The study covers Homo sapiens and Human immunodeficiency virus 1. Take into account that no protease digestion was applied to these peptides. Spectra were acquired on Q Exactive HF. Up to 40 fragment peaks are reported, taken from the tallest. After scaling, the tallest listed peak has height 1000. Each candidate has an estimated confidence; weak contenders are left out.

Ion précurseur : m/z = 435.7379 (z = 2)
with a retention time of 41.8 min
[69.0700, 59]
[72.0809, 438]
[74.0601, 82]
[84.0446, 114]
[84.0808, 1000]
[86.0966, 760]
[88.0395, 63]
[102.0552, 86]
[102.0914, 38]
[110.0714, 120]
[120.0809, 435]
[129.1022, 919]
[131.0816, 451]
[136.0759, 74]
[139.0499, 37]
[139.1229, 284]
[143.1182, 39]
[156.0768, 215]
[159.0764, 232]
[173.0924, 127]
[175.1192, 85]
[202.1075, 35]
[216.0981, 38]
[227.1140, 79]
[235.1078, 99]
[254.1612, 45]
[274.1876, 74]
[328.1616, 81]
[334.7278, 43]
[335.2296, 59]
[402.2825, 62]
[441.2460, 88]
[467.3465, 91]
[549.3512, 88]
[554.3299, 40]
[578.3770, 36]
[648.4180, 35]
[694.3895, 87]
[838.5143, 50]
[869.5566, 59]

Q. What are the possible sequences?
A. SAGTLLTAH - confident

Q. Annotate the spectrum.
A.
86.0966  immonium L/I
131.0816  a2
159.0764  b2
156.0768  y1
110.0714  immonium H
441.2460  y4
694.3895  y7-H2O
74.0601  immonium T
328.1616  y3
227.1140  y2
554.3299  y5
216.0981  b3

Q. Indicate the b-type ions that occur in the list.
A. b2 and b3.

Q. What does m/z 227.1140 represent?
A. The identity of the m/z 227.1140 peak is y2: the last 2 residues (AH), charge 1+.